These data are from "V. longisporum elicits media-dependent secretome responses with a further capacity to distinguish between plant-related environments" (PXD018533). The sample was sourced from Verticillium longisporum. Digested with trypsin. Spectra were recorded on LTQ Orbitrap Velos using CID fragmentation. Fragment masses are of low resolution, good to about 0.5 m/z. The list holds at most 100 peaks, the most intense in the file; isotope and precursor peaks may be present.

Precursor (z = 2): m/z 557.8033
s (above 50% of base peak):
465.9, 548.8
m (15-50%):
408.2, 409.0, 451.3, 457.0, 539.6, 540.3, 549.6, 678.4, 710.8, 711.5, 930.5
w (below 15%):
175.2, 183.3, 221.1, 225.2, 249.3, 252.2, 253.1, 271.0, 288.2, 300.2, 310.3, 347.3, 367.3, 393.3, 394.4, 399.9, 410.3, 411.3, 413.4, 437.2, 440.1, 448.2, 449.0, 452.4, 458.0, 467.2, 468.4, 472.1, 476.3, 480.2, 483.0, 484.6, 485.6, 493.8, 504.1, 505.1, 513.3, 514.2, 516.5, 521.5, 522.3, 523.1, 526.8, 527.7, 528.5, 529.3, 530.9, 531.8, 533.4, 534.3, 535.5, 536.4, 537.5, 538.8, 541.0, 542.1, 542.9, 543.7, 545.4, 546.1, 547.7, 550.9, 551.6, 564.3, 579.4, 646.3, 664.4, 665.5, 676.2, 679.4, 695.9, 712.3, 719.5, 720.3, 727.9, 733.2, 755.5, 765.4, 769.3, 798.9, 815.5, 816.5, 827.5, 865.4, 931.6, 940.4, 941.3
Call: AIDHNLYIR - 0.99
PTMs: none | Matched intensity: 54% | Backbone bonds with an ion: 8 of 8 | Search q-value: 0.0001 | Protein: Uncharacterized protein (BN1723_011767, A0A0G4LAW1) | Taxon: Verticillium longisporum | Order not fixed by the main ion series: none
Fragment ions: 175.2 -> y1; 288.2 -> y2; 300.2 -> b3; 408.2 -> y6^2; 437.2 -> b4; 451.3 -> y3; 452.4 -> y3 iso1; 457.0 -> y7-H2O^2; 465.9 -> y7^2; 522.3 -> y8^2; 548.8 -> parent-H2O^2; 564.3 -> y4; 646.3 -> b6-H2O; 664.4 -> b6; 665.5 -> b6 iso1; 678.4 -> y5; 679.4 -> y5 iso1; 815.5 -> y6; 816.5 -> y6 iso1; 827.5 -> b7; 930.5 -> y7; 931.6 -> y7 iso1; 940.4 -> b8; 941.3 -> b8 iso1